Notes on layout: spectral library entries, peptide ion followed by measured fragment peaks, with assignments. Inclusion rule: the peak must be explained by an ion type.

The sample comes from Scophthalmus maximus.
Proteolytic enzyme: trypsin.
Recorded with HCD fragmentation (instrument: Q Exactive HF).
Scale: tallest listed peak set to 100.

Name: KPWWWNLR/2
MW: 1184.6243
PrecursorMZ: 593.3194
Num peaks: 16
159.0915 10 imm. W
175.1191 15 y1
209.1275 8 b2-NH3
226.1549 24 b2
256.1444 13 internal-PW-CO
284.1390 20 internal-PW
394.2242 8 b3-H2O
402.2466 5 y3
412.2352 9 b3
529.2712 42 y7++
584.3142 36 prec-H2O++
584.8118 43 prec-NH3++
588.3257 28 y4
774.4044 72 y5
960.4839 75 y6
1057.5366 100 y7
Confidence: very high, 99%

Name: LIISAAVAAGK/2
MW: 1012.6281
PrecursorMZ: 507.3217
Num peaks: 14
129.1020 20 y1-H2O
147.1130 8 y1
199.1806 100 a2
200.1033 7 internal-AAG
201.1230 22 internal-IS
227.1753 54 b2
275.1699 11 y3
346.2099 13 y4
445.2769 6 y5
516.3124 10 y6
587.3539 21 y7
674.3837 53 y8
787.4685 86 y9
900.5539 6 y10
Confidence: very high, 99%

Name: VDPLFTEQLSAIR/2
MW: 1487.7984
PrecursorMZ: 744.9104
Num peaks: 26
120.0807 24 imm. F
175.1188 15 y1
183.1491 45 internal-PL-CO
187.1080 7 a2
201.1239 6 internal-LS
211.1441 41 internal-PL
215.1030 9 b2
288.2035 5 y2
312.1554 15 b3
326.1704 11 internal-DPL
358.2130 11 internal-PLF
359.2396 6 y3
397.2451 6 a4
425.2394 7 b4
446.2724 18 y4
559.3597 12 y5
572.3095 11 b5
628.8527 19 y11-H2O++
637.8583 83 y11++
687.4150 23 y6
816.4546 33 y7
917.5056 80 y8
1046.5713 6 y9-H2O
1064.5746 100 y9
1177.6547 16 y10
1274.7067 17 y11
Confidence: very high, 99%

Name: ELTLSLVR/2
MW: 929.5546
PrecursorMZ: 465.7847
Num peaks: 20
173.1288 2 internal-LS-CO
175.1187 16 y1
201.1238 4 internal-LS
215.1391 65 a2
225.1232 10 b2-H2O
243.1337 14 b2
257.1621 3 y2-NH3
274.1868 10 y2
326.1714 19 b3-H2O
335.7163 3 y6-H2O++
344.1823 2 b3
344.7221 2 y6++
387.2720 16 y3
439.2599 3 b4-H2O
457.2812 3 y4-NH3
474.3036 100 y4
587.3876 43 y5
670.4257 3 y6-H2O
671.4153 2 y6-NH3
688.4352 84 y6
Confidence: very high, 99%